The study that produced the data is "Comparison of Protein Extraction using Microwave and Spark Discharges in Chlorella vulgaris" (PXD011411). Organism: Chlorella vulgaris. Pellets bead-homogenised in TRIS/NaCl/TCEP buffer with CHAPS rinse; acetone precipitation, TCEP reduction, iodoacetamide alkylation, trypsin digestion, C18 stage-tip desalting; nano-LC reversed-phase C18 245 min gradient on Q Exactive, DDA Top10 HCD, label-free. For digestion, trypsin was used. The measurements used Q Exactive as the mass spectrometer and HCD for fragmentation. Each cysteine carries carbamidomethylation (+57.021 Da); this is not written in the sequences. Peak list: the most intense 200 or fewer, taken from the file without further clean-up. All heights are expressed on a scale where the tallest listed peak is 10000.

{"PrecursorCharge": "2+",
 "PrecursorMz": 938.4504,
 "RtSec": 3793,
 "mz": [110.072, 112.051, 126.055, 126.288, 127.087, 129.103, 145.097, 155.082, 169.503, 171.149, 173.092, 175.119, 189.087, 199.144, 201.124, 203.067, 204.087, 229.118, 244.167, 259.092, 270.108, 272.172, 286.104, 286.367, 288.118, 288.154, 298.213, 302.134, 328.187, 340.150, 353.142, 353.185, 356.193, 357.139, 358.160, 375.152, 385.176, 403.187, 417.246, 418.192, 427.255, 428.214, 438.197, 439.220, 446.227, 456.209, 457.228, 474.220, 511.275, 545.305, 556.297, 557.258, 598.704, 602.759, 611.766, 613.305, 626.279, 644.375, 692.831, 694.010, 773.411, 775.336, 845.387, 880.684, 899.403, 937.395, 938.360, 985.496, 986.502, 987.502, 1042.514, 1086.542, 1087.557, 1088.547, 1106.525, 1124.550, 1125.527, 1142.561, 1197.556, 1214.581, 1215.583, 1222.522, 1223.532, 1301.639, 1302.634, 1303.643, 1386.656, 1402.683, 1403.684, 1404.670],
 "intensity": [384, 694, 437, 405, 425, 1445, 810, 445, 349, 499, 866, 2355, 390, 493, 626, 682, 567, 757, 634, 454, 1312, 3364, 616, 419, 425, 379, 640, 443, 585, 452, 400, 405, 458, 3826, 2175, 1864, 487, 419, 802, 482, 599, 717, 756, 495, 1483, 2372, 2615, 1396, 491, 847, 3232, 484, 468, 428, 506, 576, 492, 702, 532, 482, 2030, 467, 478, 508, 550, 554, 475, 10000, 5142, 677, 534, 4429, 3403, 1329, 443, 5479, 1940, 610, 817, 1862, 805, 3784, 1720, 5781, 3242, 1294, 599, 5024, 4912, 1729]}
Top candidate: ATDSVTSQTPDEVQLER
Confidence: 99%
Formula: C76H126N22O33
Calculated monoisotopic mass: 1874.8858 Da
Matched intensity: 53%
Bonds covered: 12 of 16
From protein: Eukaryotic translation initiation factor 3 subunit G (D9Q98_000426, A0A9D4TYA9)
Position in protein: 82-98
Observed mass: 1874.886 Da
Order not shown by the fragments: A1-T2, S7-Q8, P10-D11, L15-E16
Interpreted peaks: y1+ (175.119); y3+ (417.246); y4+ (545.305); y5+ (644.375); y6+ (773.411); y8+ (985.496); y9+ (1086.542); y11+ (1301.639); y12+ (1402.683); b2+ (173.092); b3+ (288.118); b4+ (375.152); b5+ (474.220); b2-H2O+ (155.082); b3-H2O+ (270.108); b4-H2O+ (357.139); b5-H2O+ (456.209); b6-H2O+ (557.258); a2+ (145.097); a5+ (446.227); internal-TS (189.087); internal-VT (201.124); internal-DS (203.067); internal-EV (229.118); internal-SVT (288.154); internal-DSV (302.134); internal-TSQT (418.192); y8+ isotope (986.502); y8+ 2nd isotope (987.502); y11+ isotope (1302.634); y11+ 2nd isotope (1303.643); y12+ isotope (1403.684)